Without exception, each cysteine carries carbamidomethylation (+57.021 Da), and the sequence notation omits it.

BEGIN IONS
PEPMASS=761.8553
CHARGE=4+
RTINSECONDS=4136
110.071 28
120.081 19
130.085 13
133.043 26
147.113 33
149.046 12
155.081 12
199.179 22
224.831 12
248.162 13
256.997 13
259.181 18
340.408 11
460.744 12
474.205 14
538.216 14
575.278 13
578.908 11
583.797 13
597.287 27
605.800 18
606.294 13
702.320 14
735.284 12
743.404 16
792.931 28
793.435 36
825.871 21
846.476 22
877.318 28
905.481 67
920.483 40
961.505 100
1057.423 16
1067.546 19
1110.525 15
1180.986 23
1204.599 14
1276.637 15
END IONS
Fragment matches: 905.481 (y17++); 920.483 (y8); 793.435 (y14++ isotope); 877.318 (b7); 792.931 (y14++); 110.071 (imm(H)); 133.043 (imm(C(cam))); 120.081 (imm(F)); 1067.546 (y9); 1057.423 (b9-H2O); 1204.599 (y10); 538.216 (b9++); 460.744 (y8++)
ID: ECHTFSDPTCPGAPAVLHFPLVSDSFR
How sure: probable
Not ruled out: -
PTMs: only the fixed ones; Monoisotopic mass: 3043.3957 Da; Precursor mass error: -1.2 ppm; Backbone bonds with an ion: 7 of 26; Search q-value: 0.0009; Organism: Homo sapiens; Neutral mass: 3043.392 Da; Order not shown by the fragments: E1-D7, P8-T9, P11-A13, P14-L17, P20-R27

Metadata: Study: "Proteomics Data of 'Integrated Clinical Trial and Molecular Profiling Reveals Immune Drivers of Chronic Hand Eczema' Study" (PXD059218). Taxonomy: Homo sapiens. Recorded for this sample: material: skin. Peptides were produced with trypsin as the protease. Instrument used: Orbitrap Exploris 480. Fragmentation used: HCD.